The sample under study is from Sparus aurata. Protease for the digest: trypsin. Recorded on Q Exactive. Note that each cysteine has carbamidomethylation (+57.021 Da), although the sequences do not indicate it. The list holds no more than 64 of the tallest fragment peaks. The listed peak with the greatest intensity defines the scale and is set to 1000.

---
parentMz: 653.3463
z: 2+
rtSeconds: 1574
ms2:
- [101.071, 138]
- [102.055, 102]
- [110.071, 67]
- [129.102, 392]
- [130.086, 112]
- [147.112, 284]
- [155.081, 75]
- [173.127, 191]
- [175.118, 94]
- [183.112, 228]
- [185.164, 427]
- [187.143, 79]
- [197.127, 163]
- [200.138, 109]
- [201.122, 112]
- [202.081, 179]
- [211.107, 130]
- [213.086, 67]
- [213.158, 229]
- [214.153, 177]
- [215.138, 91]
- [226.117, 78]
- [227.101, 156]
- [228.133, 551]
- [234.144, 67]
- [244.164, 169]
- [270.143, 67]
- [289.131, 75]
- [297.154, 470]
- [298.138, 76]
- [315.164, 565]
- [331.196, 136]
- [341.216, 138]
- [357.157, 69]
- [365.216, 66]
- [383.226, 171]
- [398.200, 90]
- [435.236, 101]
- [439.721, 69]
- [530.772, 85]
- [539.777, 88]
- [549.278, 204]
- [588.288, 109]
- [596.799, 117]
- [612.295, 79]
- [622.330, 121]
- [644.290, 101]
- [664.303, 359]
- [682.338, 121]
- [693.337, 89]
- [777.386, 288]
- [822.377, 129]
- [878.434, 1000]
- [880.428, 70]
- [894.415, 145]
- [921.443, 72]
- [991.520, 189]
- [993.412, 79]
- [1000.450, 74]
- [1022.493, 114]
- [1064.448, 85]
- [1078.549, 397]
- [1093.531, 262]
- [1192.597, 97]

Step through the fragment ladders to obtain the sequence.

The uncharged mass of the precursor at m/z 653.3463 (2+) is 1304.678 Da.

y series, C-terminal end first, starting from the mass of water plus a proton (19.018):
y1 147.112: +128.094 = K
y3 435.236: +288.124 = a gap that could be C(+57.02) + K
y4 549.278: +114.042 = N
y5 664.303: +115.025 = D
y6 777.386: +113.083 = L/I
y7 878.434: +101.048 = T
y8 991.520: +113.086 = L/I
y9 1078.549: +87.029 = S
y10 1192.597: +114.048 = N
End of the y ladder to MH+: 113.09 = L/I

Reading the b ions from the N-terminus, with a proton (1.007) as the start:
b2 228.133: +227.126 = a gap that could be A + R, or L/I + N, or Q + V
b3 315.164: +87.031 = S

Sequence with mass gaps: LNSLTLDN[288.124]K. Read L as L or I.

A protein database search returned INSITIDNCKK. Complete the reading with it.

C[Carbamidomethyl]K weighs 288.126, for the gap of 288.124.
Calculated mass 1304.676 Da; observed 1304.678 Da.

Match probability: 99%
Peak assignments: y7 (878.43), b3 (315.16), b2 (228.13), b3-18 (297.15), y9 (1078.55), y1-18 (129.10), y5 (664.30), y6 (777.39), y1 (147.11), int SI-18 (183.11), y4 (549.28), int SI-28 (173.13), y8 (991.52), int NS (202.08), int IT-18 (197.13), b2-17 (211.11), y10(2+) (596.80), y1-17 (130.09), int SI (201.12), a2 (200.14), y10-17(2+) (588.29), y3 (435.24), y10 (1192.60), int IT (215.14), y9(2+) (539.78), y9-18(2+) (530.77), int IT-28 (187.14), b3-17 (298.14), int CK (289.13), y7(2+) (439.72)